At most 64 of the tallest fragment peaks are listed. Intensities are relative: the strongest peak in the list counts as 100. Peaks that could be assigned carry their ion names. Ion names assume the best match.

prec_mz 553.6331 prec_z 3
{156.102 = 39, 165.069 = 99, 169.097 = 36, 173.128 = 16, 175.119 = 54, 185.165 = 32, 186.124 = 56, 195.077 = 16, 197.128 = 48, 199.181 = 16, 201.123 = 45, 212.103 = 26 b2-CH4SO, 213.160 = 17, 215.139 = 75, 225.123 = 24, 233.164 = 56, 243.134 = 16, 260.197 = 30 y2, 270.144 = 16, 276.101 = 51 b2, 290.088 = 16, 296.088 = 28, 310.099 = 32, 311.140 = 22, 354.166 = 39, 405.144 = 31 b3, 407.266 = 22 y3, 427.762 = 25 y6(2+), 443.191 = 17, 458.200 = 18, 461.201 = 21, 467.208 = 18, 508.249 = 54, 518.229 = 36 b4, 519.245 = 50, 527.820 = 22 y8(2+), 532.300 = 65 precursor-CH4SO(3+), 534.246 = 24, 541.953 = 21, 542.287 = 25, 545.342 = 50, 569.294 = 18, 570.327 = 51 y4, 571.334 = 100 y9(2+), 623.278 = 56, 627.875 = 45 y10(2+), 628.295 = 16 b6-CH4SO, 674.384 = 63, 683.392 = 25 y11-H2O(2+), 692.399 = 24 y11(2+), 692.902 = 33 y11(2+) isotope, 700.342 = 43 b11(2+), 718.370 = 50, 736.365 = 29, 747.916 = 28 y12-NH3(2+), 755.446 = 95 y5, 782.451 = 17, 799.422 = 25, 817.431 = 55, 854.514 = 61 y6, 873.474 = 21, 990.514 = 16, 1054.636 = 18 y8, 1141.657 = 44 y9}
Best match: M(+15.99)QEISSLVK(+57.02)YFIK (90%)
PTMs: oxidation on M1 and carbamidomethylation on K9; Elemental formula: C76H123N17O22S; Theoretical neutral mass: 1657.8749 Da; Explained intensity: 38%; Backbone bonds with an ion: 9 of 12; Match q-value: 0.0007; Observed mass: 1657.877 Da; Order taken from the database: M1-Q2, S6-L7, I12-K13

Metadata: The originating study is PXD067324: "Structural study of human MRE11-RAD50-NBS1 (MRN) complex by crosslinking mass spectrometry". Sample source (organism): Homo sapiens. Digestion was done with trypsin. Measured on Orbitrap Exploris 480. Multiply charged fragments may be listed at their singly charged m/z, since the data were charge-deconvoluted.